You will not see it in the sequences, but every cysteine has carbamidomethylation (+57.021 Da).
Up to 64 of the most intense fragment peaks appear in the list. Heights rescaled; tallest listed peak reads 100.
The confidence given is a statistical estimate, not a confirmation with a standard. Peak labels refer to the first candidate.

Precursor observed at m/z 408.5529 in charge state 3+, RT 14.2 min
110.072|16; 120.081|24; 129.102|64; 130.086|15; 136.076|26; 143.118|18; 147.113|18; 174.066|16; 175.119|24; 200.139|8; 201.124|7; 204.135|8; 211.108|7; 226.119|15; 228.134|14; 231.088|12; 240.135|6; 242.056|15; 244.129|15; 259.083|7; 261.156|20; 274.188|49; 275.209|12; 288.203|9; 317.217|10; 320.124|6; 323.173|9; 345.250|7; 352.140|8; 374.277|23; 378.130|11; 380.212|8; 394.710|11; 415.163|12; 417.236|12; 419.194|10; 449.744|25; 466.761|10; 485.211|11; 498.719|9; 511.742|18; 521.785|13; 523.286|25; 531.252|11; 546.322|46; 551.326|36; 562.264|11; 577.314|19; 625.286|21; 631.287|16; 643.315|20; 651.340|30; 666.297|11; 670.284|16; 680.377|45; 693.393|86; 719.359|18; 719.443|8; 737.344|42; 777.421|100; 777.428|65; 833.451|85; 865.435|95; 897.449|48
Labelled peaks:
mz,ion
120.08,immonium F
129.10,y1-H2O+
130.09,y1-NH3+
147.11,y1+
200.14,a2+
211.11,b2-NH3+
228.13,b2+
275.21,y2+
320.12,int(FGD)
374.28,y3+
419.19,int(FGDV)
531.25,b5+
546.32,y5+
693.39,y6+
833.45,y8-CH4SO+
897.45,y8+
Suggested sequence: VQVGM(ox)FGDVKK (99%)
Formula: C54H90N14O16S | Mass error: -0.9 ppm | Bond coverage: 7 of 10 | Species: Chlamydomonas reinhardtii | Precursor neutral mass: 1222.637 Da | Order taken from the database: V1-Q2, G4-M5, G7-D8

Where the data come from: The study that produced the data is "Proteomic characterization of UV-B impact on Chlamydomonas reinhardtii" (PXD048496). Derived from Chlamydomonas reinhardtii. The sample: material: cells, membrane-enriched pellet; treatment: control (UV-B blocked); time: 16 h; medium: High Salt Medium. enzyme=trypsin. Spectra were acquired on Q Exactive HF.